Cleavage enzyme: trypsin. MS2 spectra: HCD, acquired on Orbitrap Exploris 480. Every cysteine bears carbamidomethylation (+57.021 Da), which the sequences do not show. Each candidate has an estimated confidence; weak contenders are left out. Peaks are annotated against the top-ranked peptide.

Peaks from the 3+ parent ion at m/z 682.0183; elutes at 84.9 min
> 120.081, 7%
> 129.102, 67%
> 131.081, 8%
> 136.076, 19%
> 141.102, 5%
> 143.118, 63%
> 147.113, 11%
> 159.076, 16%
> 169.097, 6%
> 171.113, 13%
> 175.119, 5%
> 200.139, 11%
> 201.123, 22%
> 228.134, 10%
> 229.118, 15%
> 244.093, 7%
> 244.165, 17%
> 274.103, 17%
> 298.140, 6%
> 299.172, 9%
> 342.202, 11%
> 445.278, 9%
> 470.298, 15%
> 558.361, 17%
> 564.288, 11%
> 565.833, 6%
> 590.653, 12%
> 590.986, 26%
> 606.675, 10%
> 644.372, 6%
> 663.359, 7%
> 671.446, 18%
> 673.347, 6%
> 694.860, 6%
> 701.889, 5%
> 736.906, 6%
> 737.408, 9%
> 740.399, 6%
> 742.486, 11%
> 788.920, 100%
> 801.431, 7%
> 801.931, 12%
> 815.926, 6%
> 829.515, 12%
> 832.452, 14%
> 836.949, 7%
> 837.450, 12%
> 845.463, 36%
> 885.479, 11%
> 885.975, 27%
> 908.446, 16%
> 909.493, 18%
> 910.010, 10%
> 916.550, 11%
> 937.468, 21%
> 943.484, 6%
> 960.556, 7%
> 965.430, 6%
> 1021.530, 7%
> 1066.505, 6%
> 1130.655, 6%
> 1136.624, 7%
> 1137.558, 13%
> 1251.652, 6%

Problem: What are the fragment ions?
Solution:
ion	m/z
y1-18	129.102
immonium Y	136.076
a2	143.118
y1	147.113
b2	171.113
int INA	299.172
y4	445.278
y5	558.361
y6	671.446
y13^2	694.860
y7	742.486
y15^2	815.926
y8	829.515
y9	916.550
y17^2	937.468
b9	965.430
y11	1136.624
y12	1251.652

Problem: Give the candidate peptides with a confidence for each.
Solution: GINELEHDGYSSAIINAIK - 0.99

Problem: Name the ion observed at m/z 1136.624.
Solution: m/z 1136.624 is identified as y11, representing the last 11 residues (GYSSAIINAIK), charge 1+.

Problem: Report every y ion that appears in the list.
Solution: y1, y4, y5, y6, y7, y8, y9, y11, y12, y13, y15 and y17.

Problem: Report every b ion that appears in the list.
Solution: b2 and b9.